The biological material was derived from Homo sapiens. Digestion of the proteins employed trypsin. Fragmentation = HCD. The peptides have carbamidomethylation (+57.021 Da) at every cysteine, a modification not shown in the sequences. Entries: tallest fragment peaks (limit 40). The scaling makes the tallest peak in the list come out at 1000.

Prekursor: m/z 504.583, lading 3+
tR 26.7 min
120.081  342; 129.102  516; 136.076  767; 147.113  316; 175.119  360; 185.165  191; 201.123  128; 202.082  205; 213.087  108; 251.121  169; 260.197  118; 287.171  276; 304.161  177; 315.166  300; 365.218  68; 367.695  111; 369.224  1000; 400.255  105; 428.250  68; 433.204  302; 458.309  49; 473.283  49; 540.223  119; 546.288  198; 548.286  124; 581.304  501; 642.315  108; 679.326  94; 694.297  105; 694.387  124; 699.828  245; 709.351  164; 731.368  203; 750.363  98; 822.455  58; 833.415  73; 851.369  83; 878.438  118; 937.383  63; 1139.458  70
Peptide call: LDDRVYAMCQIK (confidence 0.99)
Modified residues: only the fixed ones; Calculated monoisotopic mass: 1510.7272 Da; Share of listed intensity explained: 37%; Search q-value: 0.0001; Taxon: Homo sapiens
Fragment matches:
| m/z | ion |
|---|---|
| 129.10 | y1-H2O |
| 136.08 | imm. Y |
| 147.11 | y1 |
| 201.12 | a2 |
| 260.20 | y2 |
| 548.29 | y4 |
| 581.30 | b5-H2O |
| 642.32 | y10^2 |
| 679.33 | y5 |
| 699.83 | y11^2 |
| 750.36 | y6 |
| 833.42 | b7 |